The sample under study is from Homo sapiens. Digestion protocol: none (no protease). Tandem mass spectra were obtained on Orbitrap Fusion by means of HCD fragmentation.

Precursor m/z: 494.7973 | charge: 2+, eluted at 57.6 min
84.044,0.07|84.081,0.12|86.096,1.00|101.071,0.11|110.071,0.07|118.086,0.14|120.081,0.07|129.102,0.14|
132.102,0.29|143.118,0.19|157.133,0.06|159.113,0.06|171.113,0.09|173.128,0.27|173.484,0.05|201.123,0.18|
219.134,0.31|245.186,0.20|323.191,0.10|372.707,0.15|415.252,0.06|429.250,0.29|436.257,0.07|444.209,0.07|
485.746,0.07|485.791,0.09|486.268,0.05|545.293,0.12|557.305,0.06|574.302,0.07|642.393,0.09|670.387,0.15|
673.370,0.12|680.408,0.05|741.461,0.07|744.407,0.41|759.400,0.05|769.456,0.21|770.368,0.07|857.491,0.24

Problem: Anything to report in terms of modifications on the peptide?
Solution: The answer is yes: oxidation on M5.

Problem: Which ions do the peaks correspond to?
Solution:
Q-NH3 immonium 84.044
K-NH3 immonium 84.081
L/I immonium 86.096
Q immonium 101.071
y1+ 132.102
a2+ 143.118
b2+ 171.113
y2+ 245.186
b7++ 372.707
b8++ 429.250
p-H2O++ 485.791
b5+ 574.302
b6+ 673.370
b7-CH4SO+ 680.408
b7+ 744.407
b8+ 857.491

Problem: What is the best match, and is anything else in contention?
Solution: GLQKM[+15.9949]VALL
Assignment confidence: confident, 99%

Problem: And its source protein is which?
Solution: Catenin beta-1 (CTNNB1, P35222), residues 278 to 286.

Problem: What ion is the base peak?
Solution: Peak m/z 86.096 -> L/I immonium: the immonium ion of leucine or isoleucine.

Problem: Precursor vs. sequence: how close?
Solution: The calculated m/z is 494.7966, so the error is +1.4 ppm.